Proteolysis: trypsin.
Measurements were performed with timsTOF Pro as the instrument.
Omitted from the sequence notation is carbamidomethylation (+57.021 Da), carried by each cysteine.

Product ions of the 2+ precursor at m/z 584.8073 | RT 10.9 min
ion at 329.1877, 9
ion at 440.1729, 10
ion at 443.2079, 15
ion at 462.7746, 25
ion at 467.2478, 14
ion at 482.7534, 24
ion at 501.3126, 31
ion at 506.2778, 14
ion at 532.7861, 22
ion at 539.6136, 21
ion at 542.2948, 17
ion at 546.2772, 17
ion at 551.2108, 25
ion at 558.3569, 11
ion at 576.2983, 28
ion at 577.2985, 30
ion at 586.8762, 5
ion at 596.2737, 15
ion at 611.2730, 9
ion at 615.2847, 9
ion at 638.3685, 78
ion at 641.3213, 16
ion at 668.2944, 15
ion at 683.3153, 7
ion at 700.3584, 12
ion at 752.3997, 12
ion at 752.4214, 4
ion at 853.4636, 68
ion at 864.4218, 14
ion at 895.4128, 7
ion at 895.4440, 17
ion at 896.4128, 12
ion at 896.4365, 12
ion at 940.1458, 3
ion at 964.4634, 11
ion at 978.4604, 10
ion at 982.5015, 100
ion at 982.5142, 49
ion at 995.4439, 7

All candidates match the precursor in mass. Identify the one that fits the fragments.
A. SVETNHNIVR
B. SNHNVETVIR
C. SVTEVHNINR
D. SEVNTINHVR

Option A: SVETNHNIVR. b and y ions with a match: 7 for A, 0 for B, 2 for C and 3 for D.

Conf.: very high, 99%
Fragment assignments:
482.7534 → y_8-H2O 2+
501.3126 → y_4
532.7861 → y_9-NH3 2+
576.2983 → parent-NH3 2+
638.3685 → y_5
668.2944 → b_6
752.4214 → y_6
853.4636 → y_7
895.4128 → b_8
982.5015 → y_8